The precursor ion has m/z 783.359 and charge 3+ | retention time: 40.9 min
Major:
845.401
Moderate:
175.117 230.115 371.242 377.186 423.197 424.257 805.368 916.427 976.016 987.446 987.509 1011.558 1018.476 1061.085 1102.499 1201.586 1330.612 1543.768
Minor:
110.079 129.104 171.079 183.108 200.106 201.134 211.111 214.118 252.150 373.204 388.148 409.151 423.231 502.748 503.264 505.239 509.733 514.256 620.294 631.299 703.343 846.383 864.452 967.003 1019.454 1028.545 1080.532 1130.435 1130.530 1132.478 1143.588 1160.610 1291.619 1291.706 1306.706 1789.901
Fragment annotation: 175.117 y1 +R, 620.294 y5, 845.401 y7 +PQ, 423.197 y7^2, 916.427 y8 +A, 1102.499 y10 +DA, 1201.586 y11 +V, 1330.612 y12 +E, 200.106 b2 +AQ, 805.368 b8, 1018.476 b10 +NV, 1130.530 y21-17^2
Candidate peptides:
* AQMSSSNVNVEVDAAPQQDMAR (fairly high)
Chemical formula: C93H154N30O37S2
Explained intensity: 39%
Protein: IF rod domain-containing protein (LOC109047310, A0A8C2BDE3)
Location: 226-247
Neutral mass: 2347.055 Da

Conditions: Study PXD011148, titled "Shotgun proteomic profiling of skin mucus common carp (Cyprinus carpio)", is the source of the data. Organism: Cyprinus carpio. Sample conditions: material: skin mucus; treatment: non-exposed control; group: non-exposed control. The proteins were cleaved with trypsin. MS/MS acquired on TripleTOF 5600.